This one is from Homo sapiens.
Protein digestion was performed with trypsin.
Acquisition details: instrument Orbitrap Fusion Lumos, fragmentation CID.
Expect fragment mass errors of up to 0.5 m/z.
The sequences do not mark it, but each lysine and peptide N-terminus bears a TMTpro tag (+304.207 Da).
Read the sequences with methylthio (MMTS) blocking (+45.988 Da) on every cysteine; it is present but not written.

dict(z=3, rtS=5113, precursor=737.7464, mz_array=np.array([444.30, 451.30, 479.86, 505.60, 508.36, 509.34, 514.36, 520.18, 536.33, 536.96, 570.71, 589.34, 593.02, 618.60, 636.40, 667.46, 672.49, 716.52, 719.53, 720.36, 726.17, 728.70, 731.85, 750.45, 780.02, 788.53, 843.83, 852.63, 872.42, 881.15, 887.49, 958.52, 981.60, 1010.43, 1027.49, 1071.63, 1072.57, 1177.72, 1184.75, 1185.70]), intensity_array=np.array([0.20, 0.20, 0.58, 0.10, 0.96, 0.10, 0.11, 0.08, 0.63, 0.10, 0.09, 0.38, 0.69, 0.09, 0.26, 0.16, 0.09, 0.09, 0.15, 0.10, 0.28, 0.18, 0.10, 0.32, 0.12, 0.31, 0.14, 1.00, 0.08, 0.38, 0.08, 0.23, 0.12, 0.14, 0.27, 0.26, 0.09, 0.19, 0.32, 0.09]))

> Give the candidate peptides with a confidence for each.
QLNNLALLCQNQGK
Assignment confidence: 0.99

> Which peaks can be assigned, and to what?
- y1, 451.30
- b6++, 479.86
- y2, 508.36
- y2 isotope, 509.34
- y6++, 514.36
- b7++, 536.33
- y7++, 570.71
- b8++, 593.02
- y3, 636.40
- b9++, 667.46
- y10++, 719.53
- y4, 750.45
- b11++, 788.53
- b12++, 852.63
- b13++, 881.15
- b5, 887.49
- b6, 958.52
- y6-NH3, 1010.43
- y6, 1027.49
- b7, 1071.63
- b7 isotope, 1072.57
- b8, 1184.75
- b8 isotope, 1185.70

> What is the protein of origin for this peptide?
Kinesin light chain 1 (KLC1, Q07866), residues 341 to 354 (not unique: other genes encoding it, 2).

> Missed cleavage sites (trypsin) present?
No site was missed.